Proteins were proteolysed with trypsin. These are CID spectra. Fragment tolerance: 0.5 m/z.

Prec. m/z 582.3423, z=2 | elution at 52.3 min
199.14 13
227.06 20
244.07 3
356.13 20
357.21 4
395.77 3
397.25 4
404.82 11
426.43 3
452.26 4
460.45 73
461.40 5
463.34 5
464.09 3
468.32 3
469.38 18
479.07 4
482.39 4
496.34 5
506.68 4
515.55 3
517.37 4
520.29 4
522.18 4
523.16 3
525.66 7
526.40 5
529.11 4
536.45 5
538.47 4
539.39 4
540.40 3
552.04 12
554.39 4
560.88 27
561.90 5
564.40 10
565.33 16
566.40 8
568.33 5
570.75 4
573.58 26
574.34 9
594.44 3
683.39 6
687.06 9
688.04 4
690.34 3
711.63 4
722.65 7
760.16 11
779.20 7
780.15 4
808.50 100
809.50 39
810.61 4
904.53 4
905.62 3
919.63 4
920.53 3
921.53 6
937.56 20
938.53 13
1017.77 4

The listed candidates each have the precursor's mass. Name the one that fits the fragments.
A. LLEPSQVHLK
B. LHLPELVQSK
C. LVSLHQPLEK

Selected: A, LLEPSQVHLK.

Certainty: 99%
Annotated peaks: y3 (397.25), y4 (496.34), y7 (808.50), y7(2+) (404.82), y8 (937.56), y8(2+) (469.38), b2 (227.06), b3 (356.13), b8 (904.53), y8-H2O (919.63), y8-H2O(2+) (460.45), b5-H2O (522.18), a2 (199.14), p-H2O(2+) (573.58), b3+i (357.21), y7+i (809.50), y8+i (938.53)